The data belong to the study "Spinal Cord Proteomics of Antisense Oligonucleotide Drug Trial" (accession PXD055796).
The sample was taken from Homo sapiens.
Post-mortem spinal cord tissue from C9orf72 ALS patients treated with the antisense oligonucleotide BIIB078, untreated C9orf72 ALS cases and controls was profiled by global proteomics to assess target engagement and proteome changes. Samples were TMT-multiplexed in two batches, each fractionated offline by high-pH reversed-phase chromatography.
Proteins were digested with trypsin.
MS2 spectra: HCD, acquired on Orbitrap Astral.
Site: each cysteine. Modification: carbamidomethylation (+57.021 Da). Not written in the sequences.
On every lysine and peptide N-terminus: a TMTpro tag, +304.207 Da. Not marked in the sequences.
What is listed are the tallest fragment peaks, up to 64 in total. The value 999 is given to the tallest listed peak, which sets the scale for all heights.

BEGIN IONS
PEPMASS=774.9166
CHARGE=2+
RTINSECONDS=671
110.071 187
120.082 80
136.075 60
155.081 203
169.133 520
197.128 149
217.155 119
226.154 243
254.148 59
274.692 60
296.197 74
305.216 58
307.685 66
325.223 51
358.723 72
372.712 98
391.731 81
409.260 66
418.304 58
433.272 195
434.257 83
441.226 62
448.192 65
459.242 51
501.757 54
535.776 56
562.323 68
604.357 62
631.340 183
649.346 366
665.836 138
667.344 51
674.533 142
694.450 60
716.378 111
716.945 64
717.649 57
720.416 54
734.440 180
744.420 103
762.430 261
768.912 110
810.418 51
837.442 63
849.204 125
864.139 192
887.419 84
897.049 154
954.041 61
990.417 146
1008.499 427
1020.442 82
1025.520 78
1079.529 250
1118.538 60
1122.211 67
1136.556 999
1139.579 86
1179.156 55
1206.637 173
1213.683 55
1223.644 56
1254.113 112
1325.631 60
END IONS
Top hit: QESIMDAGPVVV - 0.99
Modifications: only the fixed ones; Molecular formula: C61[13C]7H114N14[15N]2O22S; Calculated mass: 1547.8190 Da; Protein match: Tyrosine-protein phosphatase non-receptor type 11 (PTPN11, Q06124); Position in protein: 446-457
Ion assignments: 217.16 = y2 | 433.27 = b1 | 649.35 = b3 | 762.43 = b4 | 1008.50 = b6 | 1079.53 = b7 | 1136.56 = b8 | 631.34 = b3-18 | 744.42 = b4-18 | 1118.54 = b8-18 | 734.44 = a4 | 254.15 = int. GPV | 296.20 = int. PVV | 305.22 = intact tag